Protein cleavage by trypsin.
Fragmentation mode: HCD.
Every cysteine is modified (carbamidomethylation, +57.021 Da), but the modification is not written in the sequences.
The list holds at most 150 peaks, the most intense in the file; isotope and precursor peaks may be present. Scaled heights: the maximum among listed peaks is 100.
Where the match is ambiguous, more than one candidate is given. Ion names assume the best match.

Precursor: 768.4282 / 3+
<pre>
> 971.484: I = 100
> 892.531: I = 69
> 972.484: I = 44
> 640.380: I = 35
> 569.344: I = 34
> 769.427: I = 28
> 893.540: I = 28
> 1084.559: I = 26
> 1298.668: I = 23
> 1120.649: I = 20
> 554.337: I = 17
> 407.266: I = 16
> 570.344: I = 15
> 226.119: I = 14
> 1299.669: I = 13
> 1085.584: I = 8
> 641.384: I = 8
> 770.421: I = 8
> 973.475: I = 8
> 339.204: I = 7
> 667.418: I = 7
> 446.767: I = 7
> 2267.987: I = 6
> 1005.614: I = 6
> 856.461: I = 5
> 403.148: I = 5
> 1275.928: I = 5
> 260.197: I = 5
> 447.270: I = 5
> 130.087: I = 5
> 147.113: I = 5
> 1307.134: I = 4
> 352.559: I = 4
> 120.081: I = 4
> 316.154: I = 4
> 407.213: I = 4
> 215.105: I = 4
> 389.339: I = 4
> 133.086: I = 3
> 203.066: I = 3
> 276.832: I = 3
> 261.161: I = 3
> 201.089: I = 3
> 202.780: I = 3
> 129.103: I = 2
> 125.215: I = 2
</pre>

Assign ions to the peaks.
| m/z | ion |
|---|---|
| 147.113 | y1 |
| 260.197 | y2 |
| 407.266 | y3 |
| 554.337 | y4 |
| 667.418 | y5 |
| 892.531 | y7 |
| 446.767 | y7++ |
| 1005.614 | y8 |
| 1120.649 | y9 |
| 569.344 | b5 |
| 640.380 | b6 |
| 856.461 | b8 |
| 971.484 | b9 |
| 1084.559 | b10 |
| 1298.668 | b12 |
| 129.103 | y1-H2O |
| 130.087 | y1-NH3 |
| 201.089 | internal AE |
| 203.066 | internal SD |
| 215.105 | internal VD |
| 226.119 | internal PQ |
| 261.161 | internal LF |
| 339.204 | internal IPQ |
| 403.148 | internal AESD |
| 120.081 | imm. F |
| 447.270 | y7++ 13C |
| 570.344 | b5 13C |
| 641.384 | b6 13C |
| 893.540 | y7 13C |
| 972.484 | b9 13C |
| 1299.669 | b12 13C |

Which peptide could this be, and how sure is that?
RELGLAESDIVDIPQLFFLK (0.99)

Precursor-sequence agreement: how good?
Referenced to the computed m/z of 768.4264, the error is +2.4 ppm.